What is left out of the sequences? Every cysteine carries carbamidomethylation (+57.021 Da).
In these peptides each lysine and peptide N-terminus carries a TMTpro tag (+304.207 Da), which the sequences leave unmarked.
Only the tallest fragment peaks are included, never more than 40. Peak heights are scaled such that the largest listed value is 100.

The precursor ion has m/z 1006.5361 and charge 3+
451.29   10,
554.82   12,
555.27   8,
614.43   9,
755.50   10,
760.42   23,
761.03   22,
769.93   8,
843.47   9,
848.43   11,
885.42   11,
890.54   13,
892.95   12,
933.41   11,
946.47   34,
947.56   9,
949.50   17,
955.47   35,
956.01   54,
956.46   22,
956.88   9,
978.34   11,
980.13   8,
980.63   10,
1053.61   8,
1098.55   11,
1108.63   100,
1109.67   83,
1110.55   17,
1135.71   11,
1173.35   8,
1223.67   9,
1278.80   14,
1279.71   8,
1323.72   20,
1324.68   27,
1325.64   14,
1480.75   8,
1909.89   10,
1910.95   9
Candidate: VVDEN[Deamidated]TFTITLNSGIPYYAYK - 0.70; alternatively another sequence or form - 0.30
Observed mass: 3016.586 Da
Peak annotations: y1 = 451.29; y2 = 614.43; y4 = 848.43; y6 = 1108.63; y6^2 = 554.82; y8 = 1278.80; b9 = 1324.68; b11^2 = 769.93; b15 = 1909.89; b15^2 = 955.47; b11-18^2 = 761.03; b15-18^2 or b6-17 = 946.47; y6 13C = 1109.67; y8 13C = 1279.71; b9 13C = 1325.64; b15 13C = 1910.95

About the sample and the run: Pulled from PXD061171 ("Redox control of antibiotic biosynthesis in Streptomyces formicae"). Organism(s): Streptomyces formicae. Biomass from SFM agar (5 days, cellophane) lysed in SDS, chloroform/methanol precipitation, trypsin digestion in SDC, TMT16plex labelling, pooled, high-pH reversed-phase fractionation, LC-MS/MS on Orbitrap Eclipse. Proteins were digested with trypsin. Instrument used: Orbitrap Eclipse. Fragmentation used: CID. Fragment masses are of low resolution, good to about 0.5 m/z.